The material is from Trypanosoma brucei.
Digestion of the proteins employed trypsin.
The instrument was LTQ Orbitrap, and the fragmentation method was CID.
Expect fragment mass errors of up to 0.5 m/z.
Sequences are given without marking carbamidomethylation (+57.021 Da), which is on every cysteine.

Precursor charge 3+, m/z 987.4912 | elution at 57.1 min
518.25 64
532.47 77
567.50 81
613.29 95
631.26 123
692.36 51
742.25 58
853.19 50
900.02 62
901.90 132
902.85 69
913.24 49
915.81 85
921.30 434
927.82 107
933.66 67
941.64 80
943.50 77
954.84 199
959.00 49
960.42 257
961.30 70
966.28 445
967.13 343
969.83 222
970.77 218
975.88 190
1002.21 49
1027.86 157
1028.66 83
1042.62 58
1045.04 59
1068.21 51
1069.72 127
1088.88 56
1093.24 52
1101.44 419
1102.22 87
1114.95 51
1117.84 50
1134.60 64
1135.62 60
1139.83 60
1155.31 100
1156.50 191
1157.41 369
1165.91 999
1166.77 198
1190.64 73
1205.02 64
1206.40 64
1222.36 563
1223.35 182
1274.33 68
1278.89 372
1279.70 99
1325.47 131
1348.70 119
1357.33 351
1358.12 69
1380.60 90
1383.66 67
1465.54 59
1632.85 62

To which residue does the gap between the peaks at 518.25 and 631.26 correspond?
Gap 113.01: leucine or isoleucine (L/I), residue mass 113.08.

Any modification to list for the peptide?
Yes (oxidation on M4 and oxidation on M8).

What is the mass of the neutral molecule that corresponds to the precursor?
It comes to 2959.452 Da, via (m/z − 1.00728) × 3.

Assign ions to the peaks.
  1155.31 y10
  969.83 y17(2+)
  1027.86 y18(2+)
  1101.44 y19(2+)
  1165.91 y20(2+)
  1222.36 y21(2+)
  1278.89 y22(2+)
  901.90 y23(3+)
  1380.60 y24(2+)
  518.25 b5
  631.26 b6
  1465.54 b13
  960.42 b17(2+)
  1357.33 b24(2+)
  1156.50 y20-H2O(2+)
  613.29 b6-H2O
  742.25 b7-H2O
  1206.40 b11-NH3

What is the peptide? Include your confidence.
VTGM[+15.9949]LLEM[+15.9949]DNSEILNLLDNHSLLDTK (99%)

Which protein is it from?
Polyadenylate-binding protein (Tb09.211.2150, Q38DU2), residues 516 to 541.

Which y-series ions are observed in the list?
y10, y17, y18, y19, y20, y21, y22, y23 and y24.

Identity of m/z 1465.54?
m/z: 1465.54 | Ion: b13 | Description: the first 13 residues (VTGMLLEMDNSEI), charge 1+

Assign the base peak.
The peak at m/z 1165.91 is the ion y20(2+), which here means the last 20 residues (EMDNSEILNLLDNHSLLDTK), charge 2+.